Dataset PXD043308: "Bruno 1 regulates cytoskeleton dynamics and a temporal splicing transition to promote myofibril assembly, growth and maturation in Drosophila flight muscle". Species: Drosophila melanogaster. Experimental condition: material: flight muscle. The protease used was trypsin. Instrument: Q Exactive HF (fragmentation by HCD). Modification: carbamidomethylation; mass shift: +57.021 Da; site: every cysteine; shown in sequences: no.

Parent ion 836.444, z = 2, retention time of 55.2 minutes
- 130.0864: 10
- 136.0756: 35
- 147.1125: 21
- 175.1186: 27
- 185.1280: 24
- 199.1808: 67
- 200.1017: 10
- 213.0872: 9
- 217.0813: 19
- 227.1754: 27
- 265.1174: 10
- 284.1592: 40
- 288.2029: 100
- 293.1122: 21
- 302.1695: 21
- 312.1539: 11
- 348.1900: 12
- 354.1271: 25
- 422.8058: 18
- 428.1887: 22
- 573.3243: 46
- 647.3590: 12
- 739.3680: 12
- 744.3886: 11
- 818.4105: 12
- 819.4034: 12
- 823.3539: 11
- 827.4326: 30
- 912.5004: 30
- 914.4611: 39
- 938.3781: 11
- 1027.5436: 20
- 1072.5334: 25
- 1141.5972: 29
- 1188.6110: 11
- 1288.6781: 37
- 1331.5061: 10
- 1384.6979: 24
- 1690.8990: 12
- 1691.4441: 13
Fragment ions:
175.1186 y(1) +R
288.2029 y(2) +I
827.4326 y(7)
914.4611 y(8) +S
1027.5436 y(9) +L
1141.5972 y(10) +N
1288.6781 y(11) +F
744.3886 y(13)++ +AQ
185.1280 b(2) +LA
1384.6979 b(13)
Proposed sequence: LAAQFNLSHTVSDIR (99%)
Modifications: none
Molecular formula: C73H118N22O23
Calculated mass: 1670.8740 Da
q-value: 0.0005
Protein match: GH01724p (p47, Q7K3Z3)
Protein's organism: Drosophila melanogaster
Neutral mass: 1670.873 Da
Order not fixed by the main ion series: L1-A2, A3-Q4, H9-D13